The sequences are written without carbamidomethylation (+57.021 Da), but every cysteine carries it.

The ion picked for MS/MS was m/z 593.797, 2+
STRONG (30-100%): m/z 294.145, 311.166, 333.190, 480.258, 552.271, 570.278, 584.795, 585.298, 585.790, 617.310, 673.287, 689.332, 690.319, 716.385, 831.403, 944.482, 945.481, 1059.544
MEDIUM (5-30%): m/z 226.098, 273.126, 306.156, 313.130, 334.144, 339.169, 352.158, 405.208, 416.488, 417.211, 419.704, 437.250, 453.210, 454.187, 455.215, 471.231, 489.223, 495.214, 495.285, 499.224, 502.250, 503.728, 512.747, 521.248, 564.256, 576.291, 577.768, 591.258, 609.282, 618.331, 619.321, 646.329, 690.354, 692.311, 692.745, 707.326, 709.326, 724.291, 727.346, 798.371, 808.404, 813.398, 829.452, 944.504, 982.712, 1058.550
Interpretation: QNLDVHFWK
Estimated confidence: near certain, 99%
PTMs: none | Calculated mass: 1185.5931 Da | Explained intensity: 46% | Bond coverage: 7 of 8 | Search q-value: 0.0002 | Specificity: one end was not made by the enzyme | Order not fixed by the main ion series: W8-K9
Fragment ions:
333.190: y2+
480.258: y3+
617.310: y4+
716.385: y5+
831.403: y6+
944.504: y7+
1058.550: y8+
570.278: b5+
813.398: y6-H2O+
521.248: y8-NH3++
339.169: b3-NH3+
453.210: b4-H2O+
454.187: b4-NH3+
552.271: b5-H2O+
689.332: b6-H2O+
690.319: b6-NH3+
584.795: prec-H2O++
585.298: prec-NH3++
352.158: internal-DVH
499.224: internal-DVHF

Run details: Sample details: organism: Macaca fascicularis; material: sperm. Proteolysis was carried out with trypsin. MS used: timsTOF Pro.